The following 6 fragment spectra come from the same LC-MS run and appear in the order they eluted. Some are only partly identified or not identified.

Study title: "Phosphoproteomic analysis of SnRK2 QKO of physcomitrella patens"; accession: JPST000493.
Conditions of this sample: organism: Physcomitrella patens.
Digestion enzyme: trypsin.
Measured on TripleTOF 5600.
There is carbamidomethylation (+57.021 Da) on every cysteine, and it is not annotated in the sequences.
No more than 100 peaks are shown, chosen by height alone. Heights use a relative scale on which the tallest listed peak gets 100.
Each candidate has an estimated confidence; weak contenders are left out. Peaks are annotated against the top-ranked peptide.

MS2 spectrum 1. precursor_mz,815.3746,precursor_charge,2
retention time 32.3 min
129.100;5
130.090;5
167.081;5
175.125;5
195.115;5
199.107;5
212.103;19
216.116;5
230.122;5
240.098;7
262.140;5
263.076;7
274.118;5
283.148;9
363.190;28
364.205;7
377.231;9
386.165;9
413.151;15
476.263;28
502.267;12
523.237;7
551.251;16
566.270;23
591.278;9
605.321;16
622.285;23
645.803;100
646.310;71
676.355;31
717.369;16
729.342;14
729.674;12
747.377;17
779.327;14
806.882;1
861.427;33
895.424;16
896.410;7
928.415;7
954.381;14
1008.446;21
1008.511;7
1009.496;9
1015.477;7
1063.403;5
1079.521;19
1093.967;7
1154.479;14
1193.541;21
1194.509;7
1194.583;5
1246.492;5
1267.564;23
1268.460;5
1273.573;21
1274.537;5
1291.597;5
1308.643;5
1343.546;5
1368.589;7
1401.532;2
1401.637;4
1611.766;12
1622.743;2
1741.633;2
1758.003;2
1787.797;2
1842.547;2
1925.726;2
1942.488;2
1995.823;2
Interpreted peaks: 212.10 -> PN internal, 262.14 -> y2, 363.19 -> y3, 386.17 -> NAAE internal, 476.26 -> y4, 551.25 -> b5, 605.32 -> y5, 622.29 -> b6, 645.80 -> y12^2+, 646.31 -> y12^2+ isotope, 676.36 -> y6, 747.38 -> y7, 861.43 -> y8, 954.38 -> b9, 1079.52 -> y10, 1154.48 -> b11, 1193.54 -> y11, 1267.56 -> b12, 1273.57 -> y12-NH3, 1368.59 -> b13
Interpretation: Q[Ammonia-loss]DLPNAM[Oxidation]NAAEITDK (70%); something else (30%)

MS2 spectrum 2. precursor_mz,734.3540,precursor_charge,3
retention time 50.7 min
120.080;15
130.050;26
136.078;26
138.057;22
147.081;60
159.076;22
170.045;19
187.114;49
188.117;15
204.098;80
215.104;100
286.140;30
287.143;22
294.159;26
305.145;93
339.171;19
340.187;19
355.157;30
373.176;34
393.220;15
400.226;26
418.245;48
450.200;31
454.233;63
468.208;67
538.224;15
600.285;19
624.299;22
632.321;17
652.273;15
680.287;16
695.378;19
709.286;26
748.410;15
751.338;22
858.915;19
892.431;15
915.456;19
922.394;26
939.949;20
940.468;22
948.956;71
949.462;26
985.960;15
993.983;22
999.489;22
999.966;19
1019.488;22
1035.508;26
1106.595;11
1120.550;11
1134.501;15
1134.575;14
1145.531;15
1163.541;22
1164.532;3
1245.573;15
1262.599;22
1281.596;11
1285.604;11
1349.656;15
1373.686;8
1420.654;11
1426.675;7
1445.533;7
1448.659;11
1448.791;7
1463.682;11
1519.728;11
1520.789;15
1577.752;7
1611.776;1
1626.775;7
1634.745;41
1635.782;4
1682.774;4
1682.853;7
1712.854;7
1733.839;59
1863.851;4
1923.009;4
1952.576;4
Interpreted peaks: 130.05 -> y1-NH3, 136.08 -> imm Y, 159.08 -> AS internal, 204.10 -> y2, 215.10 -> b2, 286.14 -> b3, 305.15 -> y3, 355.16 -> b4-H2O, 450.20 -> y4-H2O, 454.23 -> b5-H2O, 468.21 -> y4, 624.30 -> y6, 695.38 -> b7-H2O, 858.92 -> b17-NH3^2+, 939.95 -> b18-H2O^2+, 948.96 -> b18^2+, 949.46 -> b18^2+ isotope, 993.98 -> y19^2+, 999.49 -> b19^2+, 1019.49 -> b20-NH3^2+, 1577.75 -> b15, 1733.84 -> b17
Interpretation: DVASVQLNVGHVDENGVYTGQ (90%)

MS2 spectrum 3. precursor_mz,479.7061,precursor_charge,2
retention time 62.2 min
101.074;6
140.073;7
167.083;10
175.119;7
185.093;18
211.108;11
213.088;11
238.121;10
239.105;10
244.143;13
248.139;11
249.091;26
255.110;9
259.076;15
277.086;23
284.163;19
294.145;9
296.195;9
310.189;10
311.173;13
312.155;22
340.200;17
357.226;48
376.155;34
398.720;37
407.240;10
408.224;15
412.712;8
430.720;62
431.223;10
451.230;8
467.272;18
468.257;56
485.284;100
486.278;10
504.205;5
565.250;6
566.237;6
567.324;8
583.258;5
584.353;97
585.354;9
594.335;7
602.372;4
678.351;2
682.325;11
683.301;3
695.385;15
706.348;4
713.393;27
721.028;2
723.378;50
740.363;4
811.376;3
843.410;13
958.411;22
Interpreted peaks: 175.12 -> y1, 213.09 -> b2-CH4SO, 244.14 -> y2-H3PO4, 249.09 -> a2, 259.08 -> b2-H2O, 277.09 -> b2, 312.16 -> b3-CH4SO, 357.23 -> y3-H3PO4, 376.16 -> b3, 430.72 -> precursor-H3PO4^2+, 431.22 -> precursor-H3PO4^2+ isotope, 485.28 -> y4-H3PO4, 504.21 -> b4, 565.25 -> y4-H2O, 566.24 -> y4-NH3, 583.26 -> y4, 584.35 -> y5-H3PO4, 585.35 -> y5-H3PO4 isotope, 682.33 -> y5, 713.39 -> y6-H3PO4, 811.38 -> y6, 958.41 -> precursor
Interpretation: M[Oxidation]EVQLS[Phospho]R (99%)

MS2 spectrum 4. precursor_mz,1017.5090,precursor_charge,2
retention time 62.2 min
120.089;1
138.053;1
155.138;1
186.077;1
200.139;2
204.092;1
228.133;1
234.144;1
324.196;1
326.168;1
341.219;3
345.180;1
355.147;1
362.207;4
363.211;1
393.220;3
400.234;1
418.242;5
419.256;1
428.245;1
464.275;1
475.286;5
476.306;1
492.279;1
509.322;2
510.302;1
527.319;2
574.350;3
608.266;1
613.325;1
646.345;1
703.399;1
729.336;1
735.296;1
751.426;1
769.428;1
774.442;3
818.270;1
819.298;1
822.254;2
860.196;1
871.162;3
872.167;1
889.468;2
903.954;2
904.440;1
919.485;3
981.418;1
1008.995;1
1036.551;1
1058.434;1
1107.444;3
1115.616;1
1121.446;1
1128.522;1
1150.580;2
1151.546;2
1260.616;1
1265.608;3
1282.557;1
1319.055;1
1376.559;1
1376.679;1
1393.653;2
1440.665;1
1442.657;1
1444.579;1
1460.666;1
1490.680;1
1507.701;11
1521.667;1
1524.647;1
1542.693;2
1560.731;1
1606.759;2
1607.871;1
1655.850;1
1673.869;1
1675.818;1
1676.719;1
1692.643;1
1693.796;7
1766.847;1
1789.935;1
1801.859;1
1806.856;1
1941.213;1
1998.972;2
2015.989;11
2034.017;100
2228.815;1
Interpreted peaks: 200.14 -> a2, 228.13 -> b2, 234.14 -> y2, 324.20 -> b3-NH3, 341.22 -> b3, 345.18 -> y3-NH3, 362.21 -> y3, 363.21 -> y3 isotope, 428.25 -> b4, 475.29 -> y4, 510.30 -> b5-NH3, 527.32 -> b5, 574.35 -> y5, 703.40 -> y6, 769.43 -> b7, 774.44 -> y7, 889.47 -> y8, 903.95 -> y16^2+, 1009.00 -> precursor-NH3^2+, 1036.55 -> y9, 1128.52 -> b10-NH3, 1150.58 -> y10, 1265.61 -> y11, 1393.65 -> y12, 1442.66 -> b13-H2O, 1460.67 -> b13, 1490.68 -> y13-NH3, 1507.70 -> y13, 1542.69 -> b14-NH3, 1606.76 -> y14, 1675.82 -> y15-H2O, 1693.80 -> y15, 1806.86 -> y16, 2034.02 -> precursor
Interpretation: QVISVNQDNFDAEVLQSK (99%)

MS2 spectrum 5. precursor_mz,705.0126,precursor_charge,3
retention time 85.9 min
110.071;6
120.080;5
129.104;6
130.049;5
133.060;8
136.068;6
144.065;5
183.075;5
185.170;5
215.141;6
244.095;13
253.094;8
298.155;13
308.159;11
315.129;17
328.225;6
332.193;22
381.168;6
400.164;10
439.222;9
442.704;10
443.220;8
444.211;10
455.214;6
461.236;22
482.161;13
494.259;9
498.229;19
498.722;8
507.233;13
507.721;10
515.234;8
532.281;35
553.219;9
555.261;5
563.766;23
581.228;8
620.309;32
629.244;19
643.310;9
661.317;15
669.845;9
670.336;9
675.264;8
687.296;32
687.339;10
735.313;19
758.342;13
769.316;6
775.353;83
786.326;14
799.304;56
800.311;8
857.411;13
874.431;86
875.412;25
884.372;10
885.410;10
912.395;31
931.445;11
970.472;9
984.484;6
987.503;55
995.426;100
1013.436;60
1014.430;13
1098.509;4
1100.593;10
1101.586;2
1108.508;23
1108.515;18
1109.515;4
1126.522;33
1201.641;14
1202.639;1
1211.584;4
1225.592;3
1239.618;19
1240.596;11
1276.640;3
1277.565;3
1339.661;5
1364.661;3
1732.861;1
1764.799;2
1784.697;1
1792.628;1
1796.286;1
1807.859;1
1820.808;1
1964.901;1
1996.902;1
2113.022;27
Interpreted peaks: 110.07 -> imm H, 129.10 -> y1-H2O, 215.14 -> IT internal, 244.10 -> NE internal, 253.09 -> HD internal, 315.13 -> NEA internal, 328.23 -> ITI internal, 332.19 -> y3, 400.16 -> b7^2+, 443.22 -> y4-H2O, 444.21 -> y4-NH3, 455.21 -> b4, 461.24 -> y4, 482.16 -> HDND internal, 494.26 -> y9^2+, 532.28 -> y5, 555.26 -> b10-NH3^2+, 563.77 -> b10^2+, 620.31 -> b11^2+, 643.31 -> y6-H2O, 661.32 -> y6, 669.85 -> b12^2+, 758.34 -> y7-NH3, 775.35 -> y7, 799.30 -> b7, 800.31 -> b7 isotope, 857.41 -> y8-NH3, 874.43 -> y8, 912.40 -> b8, 970.47 -> y9-NH3, 987.50 -> y9, 995.43 -> b9-H2O, 1013.44 -> b9, 1014.43 -> b9 isotope, 1100.59 -> y10, 1108.51 -> b10-H2O, 1109.52 -> b10-H2O isotope, 1126.52 -> b10, 1201.64 -> y11, 1202.64 -> y11 isotope, 1239.62 -> b11, 1764.80 -> b16-NH3, 2113.02 -> precursor
Interpretation: AM[Oxidation]VHDNDITILVNEAENAK (90%); AMVH[Oxidation]DNDITILVNEAENAK (10%)
These differ only in where the modification sits.

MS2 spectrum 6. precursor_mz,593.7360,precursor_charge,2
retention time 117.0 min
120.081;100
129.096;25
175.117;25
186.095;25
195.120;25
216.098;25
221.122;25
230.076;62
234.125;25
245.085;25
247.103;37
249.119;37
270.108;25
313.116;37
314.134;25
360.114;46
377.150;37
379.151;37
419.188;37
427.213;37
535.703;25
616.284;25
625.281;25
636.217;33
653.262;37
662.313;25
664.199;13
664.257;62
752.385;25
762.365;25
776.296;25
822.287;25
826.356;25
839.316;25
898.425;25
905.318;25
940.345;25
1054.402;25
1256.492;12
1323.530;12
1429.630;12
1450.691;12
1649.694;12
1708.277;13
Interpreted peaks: 120.08 -> imm F, 230.08 -> y2-NH3, 247.10 -> y2, 249.12 -> a2, 419.19 -> y4, 636.22 -> b5-NH3, 653.26 -> b5, 664.26 -> y6-NH3, 822.29 -> b7-NH3, 839.32 -> b7, 1054.40 -> b9
Interpretation: FEDNFDATNN (99%)